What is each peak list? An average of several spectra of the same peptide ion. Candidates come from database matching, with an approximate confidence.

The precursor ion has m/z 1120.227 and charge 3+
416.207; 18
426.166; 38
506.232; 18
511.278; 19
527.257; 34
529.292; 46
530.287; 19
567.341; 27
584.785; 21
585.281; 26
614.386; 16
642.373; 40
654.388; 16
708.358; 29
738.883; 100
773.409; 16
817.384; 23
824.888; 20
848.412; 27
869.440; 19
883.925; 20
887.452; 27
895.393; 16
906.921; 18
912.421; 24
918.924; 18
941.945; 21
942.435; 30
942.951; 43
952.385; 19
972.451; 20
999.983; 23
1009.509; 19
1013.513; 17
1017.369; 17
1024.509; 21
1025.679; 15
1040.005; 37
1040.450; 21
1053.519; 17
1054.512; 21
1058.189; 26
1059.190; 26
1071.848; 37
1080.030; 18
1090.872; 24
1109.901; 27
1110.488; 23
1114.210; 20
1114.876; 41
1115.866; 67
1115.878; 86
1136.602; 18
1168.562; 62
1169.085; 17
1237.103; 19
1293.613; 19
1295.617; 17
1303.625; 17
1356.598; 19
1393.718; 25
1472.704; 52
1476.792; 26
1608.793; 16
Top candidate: TSQVIIMNHPGQIGN(+0.98)GYAPVLDC(+57.02)HTSHIAVK (moderate); or TSQVIIMNHPGQ(+0.98)IGNGYAPVLDC(+57.02)HTSHIAVK (very low)
The site of the modification is ambiguous.
Source protein: Elongation factor 1-alpha (EF1A, Q41803); Species: Zea mays
Explained peaks (top candidate):
416.207; 18 b4
426.166; 38 n/a
506.232; 18 n/a
511.278; 19 b5-H2O
527.257; 34 n/a
529.292; 46 b5
530.287; 19 b5 isotope
567.341; 27 n/a
584.785; 21 n/a
585.281; 26 n/a
614.386; 16 a6
642.373; 40 b6
654.388; 16 y6
708.358; 29 n/a
738.883; 100 b14^2+
773.409; 16 b7
817.384; 23 n/a
824.888; 20 b16^2+
848.412; 27 n/a
869.440; 19 b8-H2O
883.925; 20 n/a
887.452; 27 b8
895.393; 16 n/a
906.921; 18 n/a
912.421; 24 n/a
918.924; 18 n/a
941.945; 21 b18^2+
942.435; 30 b18^2+ isotope
942.951; 43 b18^2+ 2nd isotope
952.385; 19 n/a
972.451; 20 n/a
999.983; 23 n/a
1009.509; 19 n/a
1013.513; 17 n/a
1017.369; 17 n/a
1024.509; 21 b9
1025.679; 15 n/a
1040.005; 37 b20^2+
1040.450; 21 n/a
1053.519; 17 n/a
1054.512; 21 n/a
1058.189; 26 n/a
1059.190; 26 n/a
1071.848; 37 n/a
1080.030; 18 n/a
1090.872; 24 n/a
1109.901; 27 n/a
1110.488; 23 n/a
1114.210; 20 parent-H2O^3+
1114.876; 41 n/a
1115.866; 67 n/a
1115.878; 86 n/a
1136.602; 18 n/a
1168.562; 62 n/a
1169.085; 17 n/a
1237.103; 19 n/a
1293.613; 19 y24^2+
1295.617; 17 n/a
1303.625; 17 n/a
1356.598; 19 n/a
1393.718; 25 n/a
1472.704; 52 n/a
1476.792; 26 n/a
1608.793; 16 n/a

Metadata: Sampled organism(s): Zea mays. The peptide ions were fragmented by CID.